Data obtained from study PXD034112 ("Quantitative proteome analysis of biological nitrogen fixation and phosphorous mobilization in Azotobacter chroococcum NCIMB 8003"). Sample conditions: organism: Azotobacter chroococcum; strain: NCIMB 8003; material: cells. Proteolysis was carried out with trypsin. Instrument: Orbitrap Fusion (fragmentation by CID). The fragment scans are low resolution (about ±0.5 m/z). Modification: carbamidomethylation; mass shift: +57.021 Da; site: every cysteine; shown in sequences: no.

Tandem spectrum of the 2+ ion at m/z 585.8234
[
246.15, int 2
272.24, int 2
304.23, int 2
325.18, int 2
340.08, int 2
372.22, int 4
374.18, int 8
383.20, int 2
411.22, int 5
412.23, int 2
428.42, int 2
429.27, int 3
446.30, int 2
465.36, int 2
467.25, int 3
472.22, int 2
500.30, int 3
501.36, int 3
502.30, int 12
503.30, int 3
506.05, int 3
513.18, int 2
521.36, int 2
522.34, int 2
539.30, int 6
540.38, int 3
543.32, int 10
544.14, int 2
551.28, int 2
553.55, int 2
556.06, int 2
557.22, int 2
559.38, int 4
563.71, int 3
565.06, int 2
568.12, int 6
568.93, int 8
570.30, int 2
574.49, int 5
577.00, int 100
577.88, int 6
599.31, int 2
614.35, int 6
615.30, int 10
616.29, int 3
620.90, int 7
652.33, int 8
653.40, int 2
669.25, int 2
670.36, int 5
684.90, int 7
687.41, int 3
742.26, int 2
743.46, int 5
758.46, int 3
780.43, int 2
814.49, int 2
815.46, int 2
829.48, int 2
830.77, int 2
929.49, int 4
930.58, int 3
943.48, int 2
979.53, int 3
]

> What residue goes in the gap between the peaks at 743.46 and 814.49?
Observed 71.03, residue mass 71.04, matched to alanine (A).

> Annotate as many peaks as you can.
374.18: y3 +QAR, 502.30: y4 +Q, 615.30: y5 +L, 743.46: y6 +Q, 372.22: y6²⁺, 814.49: y7 +A, 929.49: y8 +D, 411.22: b4-NH3, 539.30: b5-NH3, 652.33: b6-NH3, 979.53: b9-NH3, 577.00: parent-H2O²⁺, 503.30: y4 13C, 540.38: b5-NH3 13C, 616.29: y5 13C, 653.40: b6-NH3 13C, 930.58: y8 13C

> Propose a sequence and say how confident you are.
QLDAQLQQAR
Posterior probability: 99%
Other possibilities: none

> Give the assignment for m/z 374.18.
The signal at m/z 374.18 is annotated y3: the last 3 residues (QAR), charge 1+.

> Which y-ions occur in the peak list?
y3, y4, y5, y6, y7 and y8.

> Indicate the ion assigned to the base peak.
That's parent-H2O²⁺ at m/z 577.00, in other words the whole peptide after loss of water.